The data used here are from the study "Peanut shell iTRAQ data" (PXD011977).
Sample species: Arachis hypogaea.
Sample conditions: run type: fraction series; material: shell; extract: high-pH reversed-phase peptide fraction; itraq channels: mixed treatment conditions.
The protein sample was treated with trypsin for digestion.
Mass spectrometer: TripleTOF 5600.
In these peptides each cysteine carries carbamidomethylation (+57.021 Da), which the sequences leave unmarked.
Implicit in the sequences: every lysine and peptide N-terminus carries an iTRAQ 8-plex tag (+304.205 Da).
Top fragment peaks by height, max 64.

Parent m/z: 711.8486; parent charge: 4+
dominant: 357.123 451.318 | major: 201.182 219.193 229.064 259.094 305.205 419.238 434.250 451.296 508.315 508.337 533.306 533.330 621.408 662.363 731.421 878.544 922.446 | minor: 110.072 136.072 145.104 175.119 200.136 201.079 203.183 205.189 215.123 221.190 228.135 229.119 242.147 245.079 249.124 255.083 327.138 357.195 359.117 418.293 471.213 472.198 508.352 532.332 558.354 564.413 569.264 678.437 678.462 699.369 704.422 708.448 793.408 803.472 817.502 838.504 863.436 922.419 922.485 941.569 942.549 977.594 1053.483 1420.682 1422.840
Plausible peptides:
- EVEMEMDEEEAQLVAEGLGK (prob. 99%)
Modifications: only the fixed ones
Calculated mass: 2843.4030 Da
Precursor error: -13.2 ppm
Measured neutral mass: 2843.365 Da
Residues whose order the peaks leave open: D7-L13, V14-E16, G17-L18
Assigned peaks: y1 at 451.318, y2 at 508.337, y4 at 678.437, y7 at 977.594, b1 at 434.250, b2 at 533.330, b3 at 662.363, b4 at 793.408, b5 at 922.446, b6 at 1053.483, int GLG at 228.135